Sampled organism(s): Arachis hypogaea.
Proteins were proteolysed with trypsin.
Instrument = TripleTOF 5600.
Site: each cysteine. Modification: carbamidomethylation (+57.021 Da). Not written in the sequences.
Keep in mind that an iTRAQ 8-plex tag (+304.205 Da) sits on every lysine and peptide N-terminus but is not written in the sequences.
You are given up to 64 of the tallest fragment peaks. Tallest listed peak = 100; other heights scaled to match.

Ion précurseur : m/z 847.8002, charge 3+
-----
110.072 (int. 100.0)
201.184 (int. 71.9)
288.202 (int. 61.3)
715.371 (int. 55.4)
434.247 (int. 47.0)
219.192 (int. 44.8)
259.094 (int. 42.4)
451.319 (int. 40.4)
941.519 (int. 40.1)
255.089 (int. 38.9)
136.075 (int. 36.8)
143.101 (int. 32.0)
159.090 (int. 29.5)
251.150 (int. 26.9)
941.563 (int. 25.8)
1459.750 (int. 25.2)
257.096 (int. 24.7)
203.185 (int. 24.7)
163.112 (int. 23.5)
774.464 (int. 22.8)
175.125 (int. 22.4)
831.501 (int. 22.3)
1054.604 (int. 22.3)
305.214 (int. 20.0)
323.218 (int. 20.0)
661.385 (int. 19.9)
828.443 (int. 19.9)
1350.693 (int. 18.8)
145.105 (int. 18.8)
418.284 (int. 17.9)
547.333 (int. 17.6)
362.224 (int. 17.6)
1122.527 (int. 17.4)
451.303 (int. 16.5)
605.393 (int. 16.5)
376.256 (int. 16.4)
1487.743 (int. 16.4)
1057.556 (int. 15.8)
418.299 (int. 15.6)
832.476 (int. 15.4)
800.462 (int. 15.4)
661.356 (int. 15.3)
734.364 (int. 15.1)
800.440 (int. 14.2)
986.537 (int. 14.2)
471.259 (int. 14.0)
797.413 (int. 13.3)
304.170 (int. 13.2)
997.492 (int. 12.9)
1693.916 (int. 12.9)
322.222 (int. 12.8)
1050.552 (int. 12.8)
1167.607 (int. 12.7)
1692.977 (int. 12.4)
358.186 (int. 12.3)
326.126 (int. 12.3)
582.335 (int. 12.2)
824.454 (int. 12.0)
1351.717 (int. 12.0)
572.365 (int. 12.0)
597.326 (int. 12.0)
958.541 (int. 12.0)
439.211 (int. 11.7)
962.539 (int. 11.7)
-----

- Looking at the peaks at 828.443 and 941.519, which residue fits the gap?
  It works out to 113.076, which fits leucine or isoleucine (L/I) (residue mass 113.084).

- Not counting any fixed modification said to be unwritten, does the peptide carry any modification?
  No.

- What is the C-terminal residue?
  Arginine, written R.

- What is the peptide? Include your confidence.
  EIGGLGMLSMGHILIPQSDLR [confident]

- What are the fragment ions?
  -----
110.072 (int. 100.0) immonium H
201.184 (int. 71.9) unknown
288.202 (int. 61.3) y2
715.371 (int. 55.4) y6
434.247 (int. 47.0) b1
219.192 (int. 44.8) unknown
259.094 (int. 42.4) unknown
451.319 (int. 40.4) unknown
941.519 (int. 40.1) y8
255.089 (int. 38.9) unknown
136.075 (int. 36.8) unknown
143.101 (int. 32.0) unknown
159.090 (int. 29.5) unknown
251.150 (int. 26.9) unknown
941.563 (int. 25.8) unknown
1459.750 (int. 25.2) unknown
257.096 (int. 24.7) unknown
203.185 (int. 24.7) unknown
163.112 (int. 23.5) unknown
774.464 (int. 22.8) b5
175.125 (int. 22.4) unknown
831.501 (int. 22.3) b6
1054.604 (int. 22.3) y9
305.214 (int. 20.0) unknown
323.218 (int. 20.0) unknown
661.385 (int. 19.9) b4
828.443 (int. 19.9) y7
1350.693 (int. 18.8) b11
145.105 (int. 18.8) unknown
418.284 (int. 17.9) unknown
547.333 (int. 17.6) b2
362.224 (int. 17.6) unknown
1122.527 (int. 17.4) unknown
451.303 (int. 16.5) unknown
605.393 (int. 16.5) unknown
376.256 (int. 16.4) unknown
1487.743 (int. 16.4) b12
1057.556 (int. 15.8) unknown
418.299 (int. 15.6) unknown
832.476 (int. 15.4) unknown
800.462 (int. 15.4) unknown
661.356 (int. 15.3) unknown
734.364 (int. 15.1) unknown
800.440 (int. 14.2) unknown
986.537 (int. 14.2) unknown
471.259 (int. 14.0) unknown
797.413 (int. 13.3) unknown
304.170 (int. 13.2) unknown
997.492 (int. 12.9) unknown
1693.916 (int. 12.9) unknown
322.222 (int. 12.8) unknown
1050.552 (int. 12.8) unknown
1167.607 (int. 12.7) unknown
1692.977 (int. 12.4) unknown
358.186 (int. 12.3) y6²⁺
326.126 (int. 12.3) internal MGH
582.335 (int. 12.2) unknown
824.454 (int. 12.0) unknown
1351.717 (int. 12.0) unknown
572.365 (int. 12.0) unknown
597.326 (int. 12.0) unknown
958.541 (int. 12.0) unknown
439.211 (int. 11.7) internal MGHI
962.539 (int. 11.7) b7
-----

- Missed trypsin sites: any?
  Missed cleavages: none.

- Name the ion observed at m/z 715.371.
  The signal at m/z 715.371 is annotated y6: the last 6 residues (PQSDLR), charge 1+.

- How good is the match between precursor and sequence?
  By calculation the m/z is 847.7993, which means an error of +1.0 ppm.